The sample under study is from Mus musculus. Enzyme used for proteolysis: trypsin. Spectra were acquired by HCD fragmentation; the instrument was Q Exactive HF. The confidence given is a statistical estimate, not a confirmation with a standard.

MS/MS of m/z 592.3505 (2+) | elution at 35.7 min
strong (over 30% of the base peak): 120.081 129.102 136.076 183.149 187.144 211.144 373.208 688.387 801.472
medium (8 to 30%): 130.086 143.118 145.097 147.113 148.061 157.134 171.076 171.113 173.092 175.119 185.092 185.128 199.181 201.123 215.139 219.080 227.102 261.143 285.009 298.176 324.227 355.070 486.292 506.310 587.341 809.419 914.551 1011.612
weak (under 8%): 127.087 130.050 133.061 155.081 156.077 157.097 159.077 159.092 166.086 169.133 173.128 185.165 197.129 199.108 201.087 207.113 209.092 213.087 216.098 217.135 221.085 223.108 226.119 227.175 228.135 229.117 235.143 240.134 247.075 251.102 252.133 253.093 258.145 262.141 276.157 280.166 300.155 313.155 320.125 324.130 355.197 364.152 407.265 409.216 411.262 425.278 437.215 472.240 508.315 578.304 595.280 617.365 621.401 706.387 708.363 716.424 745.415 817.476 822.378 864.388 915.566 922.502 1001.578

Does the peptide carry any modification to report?
Modifications to report: none.

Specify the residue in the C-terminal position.
Lysine, symbol K.

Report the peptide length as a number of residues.
Its length is 11 residues.

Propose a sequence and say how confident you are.
ATPLLTTLPEK
Assignment confidence: 99%
Alternatives: nothing close

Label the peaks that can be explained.
y1-H2O = 129.102, y1-NH3 = 130.086, a2 = 145.097, y1 = 147.113, b2-H2O = 155.081, b2 = 173.092, b3-H2O = 252.133, y2-H2O = 258.145, y2 = 276.157, int(PLL) = 324.227, y3-H2O = 355.197, y3 = 373.208, int(TPLL) = 425.278, y4 = 486.292, y9 2+ = 506.310, y5 = 587.341, y6 = 688.387, y7 = 801.472, y8 = 914.551, y9 = 1011.612

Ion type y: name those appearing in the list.
y1, y2, y3, y4, y5, y6, y7, y8 and y9.

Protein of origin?
3-hydroxyacyl-CoA dehydrogenase type-2 (Hsd17b10, O08756), residues 202 to 212.

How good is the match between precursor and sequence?
Theoretical m/z 592.3503; mass error +0.4 ppm.

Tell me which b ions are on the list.
b2.